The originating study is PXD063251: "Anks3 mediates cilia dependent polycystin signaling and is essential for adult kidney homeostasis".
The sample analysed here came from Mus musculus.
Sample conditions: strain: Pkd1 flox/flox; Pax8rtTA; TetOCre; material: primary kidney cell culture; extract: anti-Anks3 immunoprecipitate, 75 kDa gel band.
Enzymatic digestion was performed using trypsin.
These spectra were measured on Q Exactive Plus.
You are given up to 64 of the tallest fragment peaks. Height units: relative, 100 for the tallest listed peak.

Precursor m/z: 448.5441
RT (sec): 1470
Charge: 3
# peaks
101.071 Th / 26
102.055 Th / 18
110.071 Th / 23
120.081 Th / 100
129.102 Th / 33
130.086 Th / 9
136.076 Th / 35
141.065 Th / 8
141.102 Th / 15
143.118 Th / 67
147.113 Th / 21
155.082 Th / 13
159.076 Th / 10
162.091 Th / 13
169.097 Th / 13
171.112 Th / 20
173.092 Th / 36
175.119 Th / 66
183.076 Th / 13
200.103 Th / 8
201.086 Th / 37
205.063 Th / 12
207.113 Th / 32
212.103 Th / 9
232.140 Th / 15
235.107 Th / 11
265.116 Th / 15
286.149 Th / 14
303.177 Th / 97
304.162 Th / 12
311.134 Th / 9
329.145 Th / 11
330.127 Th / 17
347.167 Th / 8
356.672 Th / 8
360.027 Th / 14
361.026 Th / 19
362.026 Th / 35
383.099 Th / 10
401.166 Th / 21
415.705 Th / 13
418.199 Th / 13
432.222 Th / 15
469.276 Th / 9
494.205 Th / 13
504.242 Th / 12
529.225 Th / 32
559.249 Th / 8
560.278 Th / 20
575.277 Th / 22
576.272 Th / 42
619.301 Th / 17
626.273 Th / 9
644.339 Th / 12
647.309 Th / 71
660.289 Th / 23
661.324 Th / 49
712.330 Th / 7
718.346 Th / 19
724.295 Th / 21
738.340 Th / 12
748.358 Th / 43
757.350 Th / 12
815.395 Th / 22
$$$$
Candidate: AEEAQPAAGTDQR
Match confidence: confident
Formula: C53H86N18O23
Calculated mass: 1342.6113 Da
Precursor error: -0.6 ppm
Matched intensity: 40%
Bond coverage: 10 of 12
From protein: RRM domain-containing protein (Hnrnpll, Q3UXJ3)
Species: Mus musculus
Precursor neutral mass: 1342.610 Da
Residues whose order the peaks leave open: A1-E2, G9-T10
Ions assigned:
175.12,y1 +R
303.18,y2 +Q
418.20,y3 +D
576.27,y5 +GT
647.31,y6 +A
718.35,y7 +A
815.40,y8 +P
201.09,b2 +AE
330.13,b3 +E
401.17,b4 +A
529.23,b5 +Q
626.27,b6 +P
286.15,y2-NH3
559.25,y5-NH3
183.08,b2-H2O
173.09,a2
200.10,AAG internal
311.13,EAQ-H2O internal
329.15,EAQ internal
101.07,Q immonium
102.06,E immonium